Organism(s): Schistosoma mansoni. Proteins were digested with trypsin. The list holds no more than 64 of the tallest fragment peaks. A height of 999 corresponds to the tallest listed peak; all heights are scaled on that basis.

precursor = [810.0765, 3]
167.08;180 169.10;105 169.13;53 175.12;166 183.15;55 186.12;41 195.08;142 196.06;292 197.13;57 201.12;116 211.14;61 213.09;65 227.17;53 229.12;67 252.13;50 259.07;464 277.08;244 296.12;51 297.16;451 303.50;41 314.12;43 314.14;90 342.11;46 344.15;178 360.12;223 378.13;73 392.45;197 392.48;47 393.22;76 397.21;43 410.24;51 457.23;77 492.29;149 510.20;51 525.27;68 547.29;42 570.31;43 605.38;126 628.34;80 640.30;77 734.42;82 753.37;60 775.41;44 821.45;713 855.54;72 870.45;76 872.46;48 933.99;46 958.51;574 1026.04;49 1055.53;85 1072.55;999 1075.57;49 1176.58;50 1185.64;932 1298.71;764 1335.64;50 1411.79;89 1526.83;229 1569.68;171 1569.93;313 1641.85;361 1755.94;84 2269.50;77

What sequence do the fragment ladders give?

The uncharged mass of the precursor at m/z 810.0765 (3+) is 2427.208 Da.

The y series goes from the C-terminus, and its starting value is water plus a proton (19.018):
y1 175.12: +156.10 = R
y3 393.22: +218.10 = maybe A + F; order not shown
y4 492.29: +99.07 = V
y5 605.38: +113.09 = L/I
y6 734.42: +129.04 = E
y7 821.45: +87.03 = S
y8 958.51: +137.06 = H
y9 1072.55: +114.04 = N
y10 1185.64: +113.09 = L/I
y11 1298.71: +113.07 = L/I
y12 1411.79: +113.08 = L/I
y13 1526.83: +115.04 = D
y14 1641.85: +115.02 = D
From: last y ion; to: whole peptide (MH+); difference: 786.36 = a gap (residues unknown)

Here is the b series, read from the N-terminus and starting from a proton (1.007):
b2 277.08: +276.07 = maybe E + M(+15.99); order not shown
b3 378.13: +101.05 = T

Joining the ladders at b 378.13 and y 1641.85: 409.24 = a gap (residues unknown)

What the steps support is {276.07}T{409.24}DDLLLNHSELV{218.10}R; they leave the rest open. L is written for L/I.

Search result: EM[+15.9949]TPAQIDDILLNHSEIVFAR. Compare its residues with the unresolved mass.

276.07 Da is EM[+15.9949], whose residues add up to 276.078.
409.24 Da is PAQI, whose residues add up to 409.233.
218.10 Da is FA, whose residues add up to 218.106.
Peptide mass: 2427.210 Da (calculated).

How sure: 99%
Annotated peaks: PA internal (169.10) | y1 (175.12) | ID-CO internal (201.12) | b2-CH4SO (213.09) | IL internal (227.17) | ID internal (229.12) | b2-H2O (259.07) | b2 (277.08) | PAQ internal (297.16) | b3-CH4SO (314.14) | IDD internal (344.15) | b3-H2O (360.12) | b3 (378.13) | y3 (393.22) | PAQI internal (410.24) | IDDI internal (457.23) | y4 (492.29) | PAQID internal (525.27) | y5 (605.38) | PAQIDD internal (640.30) | y6 (734.42) | y7 (821.45) | y8 (958.51) | y9-NH3 (1055.53) | y9 (1072.55) | y10 (1185.64) | y11 (1298.71) | y12 (1411.79) | y13 (1526.83) | y14 (1641.85)